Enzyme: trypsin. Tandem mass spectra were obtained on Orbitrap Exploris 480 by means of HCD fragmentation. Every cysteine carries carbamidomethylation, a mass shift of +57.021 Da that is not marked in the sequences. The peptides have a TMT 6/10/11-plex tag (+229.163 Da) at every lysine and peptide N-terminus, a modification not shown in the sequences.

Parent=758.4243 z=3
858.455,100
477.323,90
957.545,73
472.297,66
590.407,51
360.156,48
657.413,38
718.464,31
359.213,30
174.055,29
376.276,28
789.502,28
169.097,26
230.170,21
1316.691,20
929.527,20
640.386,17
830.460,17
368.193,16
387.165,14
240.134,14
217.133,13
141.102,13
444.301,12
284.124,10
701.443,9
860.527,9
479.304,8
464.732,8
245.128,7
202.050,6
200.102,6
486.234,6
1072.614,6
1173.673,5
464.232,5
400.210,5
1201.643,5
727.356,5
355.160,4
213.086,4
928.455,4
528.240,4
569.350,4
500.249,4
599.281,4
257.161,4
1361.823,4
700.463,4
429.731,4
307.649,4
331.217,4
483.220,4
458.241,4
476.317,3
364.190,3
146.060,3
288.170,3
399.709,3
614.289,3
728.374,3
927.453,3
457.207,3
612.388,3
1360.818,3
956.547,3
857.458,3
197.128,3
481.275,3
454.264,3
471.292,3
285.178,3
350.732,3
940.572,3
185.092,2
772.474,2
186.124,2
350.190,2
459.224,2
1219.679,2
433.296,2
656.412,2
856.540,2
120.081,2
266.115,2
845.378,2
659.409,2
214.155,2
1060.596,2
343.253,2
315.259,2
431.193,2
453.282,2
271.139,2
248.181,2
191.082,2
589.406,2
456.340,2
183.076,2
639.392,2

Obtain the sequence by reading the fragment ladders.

A precursor at m/z 758.4243 with charge 3+ means a neutral mass of 2272.251 Da.

y series, C-terminal end first, starting from the mass of water plus a proton (19.018):
y1 376.276: +357.258 = K(+229.16)
y2 477.323: +101.047 = T
y3 590.407: +113.084 = L/I
y4 718.464: +128.057 = Q
y5 789.502: +71.038 = A
y(n) 1072.614: +283.112 = a gap, left open
y(n) 1219.679: +147.065 = F
Step from the last y ion to MH+: 1053.58 = a gap, left open

b series | from N-terminus | start H+ (1.007):
b1 359.213: +358.206 = E with the terminal +229.16
b2 472.297: +113.084 = L/I
b3 569.350: +97.053 = P
b4 640.386: +71.036 = A
b(n) 858.455: +218.069 = a gap that could be A + M(+15.99), or M + S
b(n) 1201.643: +343.188 = a gap, left open

Joining the ladders at b 858.455 and y 1219.679: 196.13 = a gap that could be P + V

Partial sequence: ELPA[218.069 Da][196.13 Da]F[283.112 Da]AQLTK. Each L may be isoleucine.

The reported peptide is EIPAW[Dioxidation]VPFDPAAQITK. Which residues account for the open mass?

Gap 218.069 -> W[Dioxidation] (218.069)
Gap 196.13 -> VP (196.121)
Gap 283.112 -> DPA (283.117)
Peptide mass: 2272.251 Da (calculated).

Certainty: 0.90
Fragment ions: y(1) (376.276) | y(2) (477.323) | y(3) (590.407) | y(4) (718.464) | y(5) (789.502) | y(7)^2 (479.304) | y(8) (1072.614) | y(9) (1219.679) | b(1) (359.213) | b(2) (472.297) | b(3) (569.350) | b(4) (640.386) | b(5) (858.455) | b(8) (1201.643) | y(4)-NH3 (701.443) | y(4)-H2O^2 (350.732) | y(5)-NH3 (772.474) | y(7)-NH3 (940.572) | a(1) (331.217) | a(2) (444.301) | a(4) (612.388) | a(5) (830.460) | int. PA-CO (141.102) | int. PA (169.097) | int. DP-CO (185.092) | int. VP (197.128) | int. AQ (200.102) | int. DP (213.086) | int. PF-CO (217.133) | int. PAA (240.134) | int. PF (245.128) | int. AAQ (271.139) | int. DPA (284.124) | int. DPAA (355.160) | int. PFD (360.156) | int. PAAQ (368.193) | int. PAW[Dioxidation] (387.165) | int. FDPA (431.193) | int. PFDP (457.207) | int. VPFD (459.224) | int. PAAQI (481.275) | int. PAW[Dioxidation]V (486.234) | int. IPAW[Dioxidation] (500.249) | int. PFDPAA (599.281) | imm(F) (120.081) | intact tag (230.170)